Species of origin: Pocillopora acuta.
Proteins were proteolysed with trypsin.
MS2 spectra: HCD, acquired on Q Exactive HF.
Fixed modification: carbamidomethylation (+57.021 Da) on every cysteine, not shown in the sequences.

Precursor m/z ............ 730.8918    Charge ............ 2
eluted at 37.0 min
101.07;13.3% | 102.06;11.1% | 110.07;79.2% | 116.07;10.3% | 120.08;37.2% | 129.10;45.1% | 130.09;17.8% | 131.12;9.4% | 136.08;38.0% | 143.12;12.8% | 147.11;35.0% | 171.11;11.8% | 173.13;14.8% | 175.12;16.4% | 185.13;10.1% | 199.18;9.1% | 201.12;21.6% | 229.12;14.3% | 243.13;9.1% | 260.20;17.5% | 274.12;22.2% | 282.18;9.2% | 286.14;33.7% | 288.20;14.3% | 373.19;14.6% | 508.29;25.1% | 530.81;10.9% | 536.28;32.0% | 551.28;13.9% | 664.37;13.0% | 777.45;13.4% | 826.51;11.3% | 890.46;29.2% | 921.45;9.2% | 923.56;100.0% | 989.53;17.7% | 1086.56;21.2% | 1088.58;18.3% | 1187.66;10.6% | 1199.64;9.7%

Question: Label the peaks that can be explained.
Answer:
175.12 y1
288.20 y2
890.46 y8
989.53 y9
1088.58 y10
1187.66 y11
274.12 b2
373.19 b3
536.28 y10-NH3++

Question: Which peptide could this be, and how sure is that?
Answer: ICVVVGTITDDLR
How sure: almost certain, 99%
Could also be: -

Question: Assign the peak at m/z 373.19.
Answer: The ion observed at m/z 373.19 is b3. It represents the first 3 residues (ICV), charge 1+.

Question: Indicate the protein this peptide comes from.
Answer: Large ribosomal subunit protein uL15/eL18 domain-containing protein (pdam_00009001, A0A3M6T5S7, Pocillopora damicornis), residues 80 to 92; it is shared, with other genes numbering 1.

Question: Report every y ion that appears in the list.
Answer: y1, y2, y8, y9, y10 and y11.